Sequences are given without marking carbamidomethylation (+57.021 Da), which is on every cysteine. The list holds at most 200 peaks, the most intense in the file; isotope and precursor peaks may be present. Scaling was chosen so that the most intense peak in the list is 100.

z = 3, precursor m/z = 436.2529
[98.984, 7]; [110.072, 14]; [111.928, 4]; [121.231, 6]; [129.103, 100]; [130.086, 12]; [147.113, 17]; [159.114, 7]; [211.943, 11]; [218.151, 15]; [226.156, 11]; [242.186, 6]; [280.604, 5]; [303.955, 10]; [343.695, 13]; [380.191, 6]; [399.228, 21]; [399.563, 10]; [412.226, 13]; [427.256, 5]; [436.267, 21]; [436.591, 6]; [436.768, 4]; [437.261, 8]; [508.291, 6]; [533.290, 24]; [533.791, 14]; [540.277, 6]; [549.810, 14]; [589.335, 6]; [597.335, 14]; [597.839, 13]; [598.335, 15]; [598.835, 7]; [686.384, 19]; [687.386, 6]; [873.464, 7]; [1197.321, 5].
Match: LKLEHPKNEAK
Chance of being right: 0.99
Modified residues: none
Elemental formula: C58H99N17O17
Calculated mass: 1305.7405 Da
Error: -2.8 ppm
Intensity explained: 67%
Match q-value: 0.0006
Observed mass: 1305.737 Da
Residues whose order the peaks leave open: L3-E4, K7-E9
Peak annotations: 110.07 Imm-H | 129.10 y1-H2O | 130.09 y1-NH3 | 147.11 y1 | 218.15 y2 | 242.19 b2 | 343.70 y6++ | 380.19 internal LEH | 412.23 y7++ | 508.29 internal KLEH | 533.29 y9++ | 533.79 y9++ isotope | 540.28 internal PKNEA | 589.34 y5 | 597.34 y10++ | 597.84 y10++ isotope | 598.34 y10++ 2nd isotope | 598.84 y10++ 3rd isotope | 686.38 y6 | 687.39 y6 isotope

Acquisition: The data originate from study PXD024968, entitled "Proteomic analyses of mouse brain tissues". Biological source: Mus musculus. The proteins were cleaved with trypsin. Precursors were fragmented using HCD; instrument: Q Exactive HF.